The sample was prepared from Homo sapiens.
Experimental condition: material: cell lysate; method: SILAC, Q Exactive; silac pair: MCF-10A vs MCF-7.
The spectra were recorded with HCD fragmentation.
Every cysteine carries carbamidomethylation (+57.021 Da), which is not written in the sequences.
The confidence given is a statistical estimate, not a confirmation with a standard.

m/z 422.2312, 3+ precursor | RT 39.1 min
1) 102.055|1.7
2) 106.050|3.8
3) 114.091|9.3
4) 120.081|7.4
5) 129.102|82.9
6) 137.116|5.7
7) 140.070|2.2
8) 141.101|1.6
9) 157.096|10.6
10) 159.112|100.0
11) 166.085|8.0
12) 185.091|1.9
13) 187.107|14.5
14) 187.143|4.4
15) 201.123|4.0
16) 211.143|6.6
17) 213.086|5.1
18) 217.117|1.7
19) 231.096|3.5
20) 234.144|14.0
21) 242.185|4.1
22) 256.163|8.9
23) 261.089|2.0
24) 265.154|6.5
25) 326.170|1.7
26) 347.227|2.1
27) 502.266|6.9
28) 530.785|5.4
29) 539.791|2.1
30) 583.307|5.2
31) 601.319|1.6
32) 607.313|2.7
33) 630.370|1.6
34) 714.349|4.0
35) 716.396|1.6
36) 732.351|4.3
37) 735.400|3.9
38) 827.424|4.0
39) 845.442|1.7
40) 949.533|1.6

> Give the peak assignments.
106.050 (y1 +S), 234.144 (y2 +K), 347.227 (y3 +I), 607.313 (y5 +EM), 735.400 (y6 +K), 949.533 (y8 +TL), 539.791 (y9 2+ +E), 187.107 (b2 +SV), 217.117 (y2-NH3), 530.785 (y9-H2O 2+), 159.112 (a2), 213.086 (internal ET-H2O), 231.096 (internal ET), 242.185 (internal LK), 261.089 (internal EM), 502.266 (internal LKEM), 102.055 (imm E)

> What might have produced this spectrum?
1) SVETLKEMIKS (prob. 99%)

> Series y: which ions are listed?
y1, y2, y3, y5, y6, y8 and y9.

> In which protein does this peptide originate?
Pyruvate kinase PKM (PKM, P14618), residues 57 to 67.